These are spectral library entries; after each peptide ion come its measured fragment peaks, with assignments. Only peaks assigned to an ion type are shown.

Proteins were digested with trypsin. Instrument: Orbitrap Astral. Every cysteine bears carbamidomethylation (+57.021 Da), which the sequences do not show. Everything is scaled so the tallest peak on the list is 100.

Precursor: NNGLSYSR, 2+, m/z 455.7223
[136.0753:16] [immonium Y]
[175.1187:28] [y1]
[212.0664:24] [b2-NH3]
[229.0926:32] [b2]
[262.1506:23] [y2]
[286.1142:27] [b3]
[425.2137:26] [y3]
[512.2452:100] [y4]
[625.3292:17] [y5]
[682.3507:49] [y6]
Certainty: high, 99%

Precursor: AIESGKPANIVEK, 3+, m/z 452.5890
[129.1021:80] [y1-H2O]
[130.0868:14] [y1-NH3]
[147.1127:14] [y1]
[157.1334:100] [a2]
[169.0968:3] [int PA]
[185.1281:35] [b2]
[186.1235:41] [int GK]
[215.1388:6] [int IE-CO]
[243.1336:5] [int IE]
[258.1446:16] [y2-H2O]
[273.1553:9] [int SGK]
[276.1550:14] [y2]
[283.1396:8] [int PAN]
[375.2235:11] [y3]
[385.7239:6] [y7++]
[396.2242:12] [int PANI]
[478.2789:6] [y9++]
[495.2919:9] [int PANIV]
[521.7978:16] [y10++]
[577.3135:19] [y11-H2O++]
[586.3181:21] [b6]
[602.3500:4] [y5]
[624.3356:3] [int PANIVE]
[673.3872:4] [y6]
[752.4283:4] [y7-H2O]
[770.4396:65] [y7]
Certainty: high, 99%

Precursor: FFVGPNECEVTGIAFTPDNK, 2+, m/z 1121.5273
[120.0804:16] [immonium F]
[261.1553:36] [y2]
[267.1486:32] [a2]
[295.1437:34] [b2]
[473.2345:100] [y4]
[574.2817:52] [y5]
[721.3490:15] [y6]
[792.3854:28] [y7]
[896.4120:12] [y16++]
[924.9207:19] [y17++]
[1063.5399:27] [y10]
[1451.6846:14] [y13]
Certainty: high, 99%

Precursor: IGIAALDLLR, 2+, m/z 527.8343
[157.1331:16] [int IA-CO]
[171.1127:17] [b2]
[175.1185:14] [y1]
[185.1283:17] [int IA]
[242.1495:15] [int GIA]
[284.1960:15] [b3]
[313.1867:15] [int GIAA]
[516.3131:26] [y4]
[629.3953:32] [y5]
[700.4330:64] [y6]
[771.4711:100] [y7]
[884.5535:12] [y8]
[941.5774:44] [y9]
Certainty: high, 99%

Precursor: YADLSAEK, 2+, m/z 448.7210
[129.1020:17] [y1-H2O]
[136.0755:100] [immonium Y]
[147.1127:9] [y1]
[207.1125:48] [a2]
[235.1074:16] [b2]
[258.1443:8] [y2-H2O]
[276.1548:9] [y2]
[347.1926:8] [y3]
[350.1345:6] [b3]
[434.2236:15] [y4]
[547.3079:15] [y5]
[662.3344:48] [y6]
[733.3715:35] [y7]
Certainty: high, 99%